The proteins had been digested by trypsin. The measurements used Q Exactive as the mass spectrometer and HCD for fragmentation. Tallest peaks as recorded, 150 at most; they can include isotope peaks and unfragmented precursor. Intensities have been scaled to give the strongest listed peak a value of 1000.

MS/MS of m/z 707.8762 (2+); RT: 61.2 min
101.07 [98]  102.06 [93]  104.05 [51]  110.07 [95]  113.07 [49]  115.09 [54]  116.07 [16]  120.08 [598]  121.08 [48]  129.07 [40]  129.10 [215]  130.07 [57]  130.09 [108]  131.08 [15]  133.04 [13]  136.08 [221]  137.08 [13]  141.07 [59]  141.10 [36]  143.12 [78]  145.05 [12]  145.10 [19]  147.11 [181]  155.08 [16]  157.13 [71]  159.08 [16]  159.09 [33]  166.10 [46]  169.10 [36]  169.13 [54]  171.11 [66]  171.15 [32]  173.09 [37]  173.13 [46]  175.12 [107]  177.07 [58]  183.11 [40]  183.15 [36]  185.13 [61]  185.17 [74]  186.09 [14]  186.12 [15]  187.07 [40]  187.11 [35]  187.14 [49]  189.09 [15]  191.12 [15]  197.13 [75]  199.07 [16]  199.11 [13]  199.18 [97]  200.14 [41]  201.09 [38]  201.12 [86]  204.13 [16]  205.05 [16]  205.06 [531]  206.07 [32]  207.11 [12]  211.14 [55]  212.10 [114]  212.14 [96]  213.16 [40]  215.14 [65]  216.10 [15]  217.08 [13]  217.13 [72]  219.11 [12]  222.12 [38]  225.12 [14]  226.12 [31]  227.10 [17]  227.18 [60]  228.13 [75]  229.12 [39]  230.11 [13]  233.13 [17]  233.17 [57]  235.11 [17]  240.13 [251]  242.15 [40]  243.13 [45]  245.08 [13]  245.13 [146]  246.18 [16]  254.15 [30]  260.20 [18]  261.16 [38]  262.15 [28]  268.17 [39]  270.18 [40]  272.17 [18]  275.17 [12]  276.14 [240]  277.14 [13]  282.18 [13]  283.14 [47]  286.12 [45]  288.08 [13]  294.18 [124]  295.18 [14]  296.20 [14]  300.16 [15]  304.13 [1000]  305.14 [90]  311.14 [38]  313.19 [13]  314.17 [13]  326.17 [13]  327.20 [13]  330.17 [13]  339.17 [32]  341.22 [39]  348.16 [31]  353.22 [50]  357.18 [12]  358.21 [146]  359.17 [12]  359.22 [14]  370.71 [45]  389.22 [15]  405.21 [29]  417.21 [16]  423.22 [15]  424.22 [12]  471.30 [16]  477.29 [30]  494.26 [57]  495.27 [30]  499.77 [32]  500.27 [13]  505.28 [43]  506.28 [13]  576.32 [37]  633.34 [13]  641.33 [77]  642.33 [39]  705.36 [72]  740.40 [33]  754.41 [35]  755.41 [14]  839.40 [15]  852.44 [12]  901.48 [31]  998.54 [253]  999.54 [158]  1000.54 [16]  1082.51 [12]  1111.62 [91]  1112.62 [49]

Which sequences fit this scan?
M[Oxidation]GVLPFLFAEFK
Estimated confidence: 99%

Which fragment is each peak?
304.13 = b3; 120.08 = imm(F); 205.06 = b2; 998.54 = y8; 240.13 = b3-CH4SO; 276.14 = a3; 129.10 = y1-H2O; 147.11 = y1; 999.54 = y8 iso1; 245.13 = PF internal; 358.21 = LPF internal; 294.18 = y2; 130.09 = y1-NH3; 102.06 = imm(E); 1111.62 = y9; 305.14 = b3 iso1; 641.33 = y5; 185.17 = VL-CO internal; 217.13 = PF-CO internal; 705.36 = PFLFAE internal; 141.07 = b2-CH4SO; 177.07 = a2; 494.26 = y4; 233.17 = FL-CO internal; 211.14 = LP internal; 104.05 = imm(M); 353.22 = b4-CH4SO; 1112.62 = y9 iso1; 121.08 = imm(F) iso1; 286.12 = b3-H2O; 505.28 = PFLF internal; 270.18 = GVL internal; 213.16 = VL internal; 642.33 = y5 iso1; 201.09 = AE internal; 261.16 = FL internal; 576.32 = PFLFA internal; 173.09 = AE-CO internal; 183.15 = LP-CO internal; 754.41 = y6; 206.07 = b2 iso1; 499.77 = y8^2; 348.16 = FAE internal; 901.48 = y7; 495.27 = y4 iso1; 405.21 = y3-H2O; 1000.54 = y8 iso2; 471.30 = LPFL internal; 417.21 = b4; 423.22 = y3; 191.12 = FA-CO internal; 389.22 = a4; 295.18 = y2 iso1; 359.22 = LPF internal iso1; 755.41 = y6 iso1; 500.27 = y8^2 iso1; 506.28 = PFLF internal iso1; 277.14 = a3 iso1; 219.11 = FA internal

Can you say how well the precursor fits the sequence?
The m/z calculates to 707.8756, so the error is +0.8 ppm.

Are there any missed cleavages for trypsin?
Zero missed sites.